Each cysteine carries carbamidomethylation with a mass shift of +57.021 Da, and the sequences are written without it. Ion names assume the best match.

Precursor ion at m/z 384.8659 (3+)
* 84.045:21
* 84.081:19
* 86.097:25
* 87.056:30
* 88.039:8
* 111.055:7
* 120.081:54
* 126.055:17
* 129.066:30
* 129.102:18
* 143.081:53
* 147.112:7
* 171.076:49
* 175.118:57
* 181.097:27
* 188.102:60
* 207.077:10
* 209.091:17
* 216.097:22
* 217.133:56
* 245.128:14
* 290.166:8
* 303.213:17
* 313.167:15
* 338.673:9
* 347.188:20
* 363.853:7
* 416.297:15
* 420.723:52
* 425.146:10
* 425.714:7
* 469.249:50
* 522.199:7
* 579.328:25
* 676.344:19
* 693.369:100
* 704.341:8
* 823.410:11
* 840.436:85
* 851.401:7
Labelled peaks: 175.118 = y1 +R, 303.213 = y2 +K, 416.297 = y3 +L, 579.328 = y4 +M[Dioxidation], 290.166 = y4 2+, 693.369 = y5 +N, 347.188 = y5 2+, 840.436 = y6 +F, 420.723 = y6 2+, 469.249 = y7 2+ +P, 313.167 = y7 3+, 216.097 = b2 +NT, 676.344 = y5-NH3, 338.673 = y5-NH3 2+, 823.410 = y6-NH3, 87.056 = a1, 188.102 = a2, 217.133 = int(PF-CO), 245.128 = int(PF), 425.146 = int(FNM[Dioxidation]), 522.199 = int(PFNM[Dioxidation]), 84.081 = imm. K-NH3, 86.097 = imm. L/I, 120.081 = imm. F
Assignment: NTPFNM[Dioxidation]LKR - 90%
Modified residues: dioxidation on M6 | Matched intensity: 73% | Bond coverage: 7 of 8 | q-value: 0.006 | Precursor neutral mass: 1151.576 Da | Order not shown by the fragments: N1-T2

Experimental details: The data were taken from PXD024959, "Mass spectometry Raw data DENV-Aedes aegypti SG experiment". The study's record names Aedes aegypti and Dengue virus. Protease: trypsin.